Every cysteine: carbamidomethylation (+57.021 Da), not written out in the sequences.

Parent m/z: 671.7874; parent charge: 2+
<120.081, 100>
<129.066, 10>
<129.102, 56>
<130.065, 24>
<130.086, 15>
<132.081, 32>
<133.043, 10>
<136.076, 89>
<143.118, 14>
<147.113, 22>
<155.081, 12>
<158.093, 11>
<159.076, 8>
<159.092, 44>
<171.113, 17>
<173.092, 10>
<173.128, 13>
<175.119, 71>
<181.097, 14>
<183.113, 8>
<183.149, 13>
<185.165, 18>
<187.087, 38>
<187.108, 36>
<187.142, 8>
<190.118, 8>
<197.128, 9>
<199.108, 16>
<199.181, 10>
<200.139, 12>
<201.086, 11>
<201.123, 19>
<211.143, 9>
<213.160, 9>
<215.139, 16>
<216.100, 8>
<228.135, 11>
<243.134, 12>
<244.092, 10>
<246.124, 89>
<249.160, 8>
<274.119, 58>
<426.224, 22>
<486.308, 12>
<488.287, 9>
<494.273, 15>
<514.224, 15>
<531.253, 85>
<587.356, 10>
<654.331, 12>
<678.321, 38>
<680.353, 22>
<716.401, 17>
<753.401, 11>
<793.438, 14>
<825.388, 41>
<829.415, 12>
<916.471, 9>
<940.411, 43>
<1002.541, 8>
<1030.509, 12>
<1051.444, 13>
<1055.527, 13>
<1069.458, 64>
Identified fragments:
120.081,immonium F
155.081,int(PG)
158.093,y1-NH3
159.092,immonium W
175.119,y1
246.124,a2
274.119,b2
514.224,y5-NH3
531.253,y5
678.321,y6
825.388,y7
940.411,y8
1051.444,y9-H2O
1069.458,y9
First choice: SWEDFFPGSDR (0.99)
Molecular formula: C61H79N15O20 | Mass error: -1.7 ppm | Bonds covered: 6 of 10 | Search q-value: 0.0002 | Protein match: PRA1 family protein 3 (ARL6IP5, Q5F433) | Location: 10-20 | Species: Gallus gallus | Precursor neutral mass: 1341.560 Da | Stretches of unproven order: S1-W2, P7-D10

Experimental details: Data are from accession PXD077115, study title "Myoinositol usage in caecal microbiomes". Sample source (organism): Gallus gallus. The study asks how gut bacteria of laying hens use myo-inositol, using anaerobic enrichment cultures from ileal and caecal digesta of three hens grown in minimal medium without myo-inositol, with unlabelled myo-inositol or with 13C-labelled myo-inositol. Cultures were sampled over a 36 h time course for metaproteomics with protein stable-isotope probing and 13C-NMR metabolomics. The sample: material: enrichment culture cell pellet from caecal digesta; treatment: 13C-labelled myo-inositol, 1 mM; dose: 1 mM; time: 8 hour incubation; medium: anaerobic minimal medium, 39 °C. Proteins were subjected to digestion with trypsin. The instrument was Q Exactive HF, and the fragmentation method was HCD.